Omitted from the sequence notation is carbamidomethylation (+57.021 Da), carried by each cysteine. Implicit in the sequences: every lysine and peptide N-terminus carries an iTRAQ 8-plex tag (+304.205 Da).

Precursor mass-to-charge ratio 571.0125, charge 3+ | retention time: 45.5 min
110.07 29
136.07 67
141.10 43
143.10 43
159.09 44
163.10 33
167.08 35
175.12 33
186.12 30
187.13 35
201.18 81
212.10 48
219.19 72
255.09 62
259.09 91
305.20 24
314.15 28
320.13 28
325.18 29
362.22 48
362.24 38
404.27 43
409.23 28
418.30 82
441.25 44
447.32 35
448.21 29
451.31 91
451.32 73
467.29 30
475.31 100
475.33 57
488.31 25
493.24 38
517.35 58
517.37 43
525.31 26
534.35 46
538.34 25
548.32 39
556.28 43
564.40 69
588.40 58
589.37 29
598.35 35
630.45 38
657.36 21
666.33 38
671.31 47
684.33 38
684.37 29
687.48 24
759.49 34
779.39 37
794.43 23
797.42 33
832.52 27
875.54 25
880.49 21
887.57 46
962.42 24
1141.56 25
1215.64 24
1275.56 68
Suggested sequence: LVIEQLLM[+15.9949]K
Match confidence: high
Molecular formula: C64[13C]14H139N17[15N]2O20S
Error: -24.4 ppm
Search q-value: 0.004
From protein: Protein KAKU4 (Ahy_B08g089639, A0A444XYE4)
Taxon: Arachis hypogaea
Matched peaks:
110.07 29 ?
136.07 67 ?
141.10 43 ?
143.10 43 ?
159.09 44 ?
163.10 33 ?
167.08 35 ?
175.12 33 ?
186.12 30 ?
187.13 35 ?
201.18 81 ?
212.10 48 ?
219.19 72 ?
255.09 62 ?
259.09 91 ?
305.20 24 ?
314.15 28 ?
320.13 28 ?
325.18 29 ?
362.22 48 ?
362.24 38 ?
404.27 43 ?
409.23 28 ?
418.30 82 b1+
441.25 44 ?
447.32 35 ?
448.21 29 ?
451.31 91 ?
451.32 73 y1+
467.29 30 ?
475.31 100 ?
475.33 57 ?
488.31 25 ?
493.24 38 ?
517.35 58 ?
517.37 43 b2+
525.31 26 ?
534.35 46 y2-CH4SO+
538.34 25 ?
548.32 39 ?
556.28 43 ?
564.40 69 ?
588.40 58 ?
589.37 29 ?
598.35 35 y2+
630.45 38 b3+
657.36 21 ?
666.33 38 ?
671.31 47 ?
684.33 38 ?
684.37 29 ?
687.48 24 ?
759.49 34 b4+
779.39 37 ?
794.43 23 ?
797.42 33 ?
832.52 27 ?
875.54 25 ?
880.49 21 ?
887.57 46 b5+
962.42 24 ?
1141.56 25 ?
1215.64 24 ?
1275.56 68 ?

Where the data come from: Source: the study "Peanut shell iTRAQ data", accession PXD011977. Taxonomy: Arachis hypogaea. Proteins were subjected to digestion with trypsin. The instrument used was TripleTOF 5600.